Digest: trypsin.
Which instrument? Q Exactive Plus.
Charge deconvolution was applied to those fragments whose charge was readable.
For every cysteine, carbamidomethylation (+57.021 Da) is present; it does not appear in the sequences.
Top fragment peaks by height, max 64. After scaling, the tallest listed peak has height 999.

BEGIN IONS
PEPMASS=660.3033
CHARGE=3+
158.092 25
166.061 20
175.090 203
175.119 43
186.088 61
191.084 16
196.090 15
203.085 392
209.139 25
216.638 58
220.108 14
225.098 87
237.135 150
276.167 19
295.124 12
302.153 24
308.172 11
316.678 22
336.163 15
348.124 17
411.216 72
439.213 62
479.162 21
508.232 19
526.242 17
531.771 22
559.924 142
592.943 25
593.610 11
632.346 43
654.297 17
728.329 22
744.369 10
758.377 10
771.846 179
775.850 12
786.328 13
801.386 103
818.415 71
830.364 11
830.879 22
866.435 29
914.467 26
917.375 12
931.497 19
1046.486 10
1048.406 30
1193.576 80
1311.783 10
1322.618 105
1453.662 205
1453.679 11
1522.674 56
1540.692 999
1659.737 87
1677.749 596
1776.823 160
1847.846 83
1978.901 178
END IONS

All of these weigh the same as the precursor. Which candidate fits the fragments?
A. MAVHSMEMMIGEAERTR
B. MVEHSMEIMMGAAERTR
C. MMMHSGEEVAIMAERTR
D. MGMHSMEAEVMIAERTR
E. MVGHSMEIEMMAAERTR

Option A: MAVHSMEMMIGEAERTR.

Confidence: firm, 99%
Assignments:
158.092	y1-NH3
175.090	a2
175.119	y1
203.085	b2
209.139	int. VH-CO
216.638	y3++
220.108	b4++
225.098	int. HS
237.135	int. VH
276.167	y2
302.153	b3
308.172	int. AVH
316.678	y5++
348.124	int. SME
411.216	a4
439.213	b4
479.162	int. SMEM
508.232	b5-H2O
526.242	b5
531.771	y9++
559.924	y14+++
592.943	y15+++
632.346	y5
654.297	parent-H2O+++
744.369	y6-NH3
786.328	b7
801.386	y7-NH3
818.415	y7
830.364	y14-H2O++
914.467	y8-NH3
917.375	b8
931.497	y8
1048.406	b9
1193.576	y10
1322.618	y11
1453.662	y12
1522.674	y13-H2O
1540.692	y13
1659.737	y14-H2O
1677.749	y14
1776.823	y15
1847.846	y16
1978.901	parent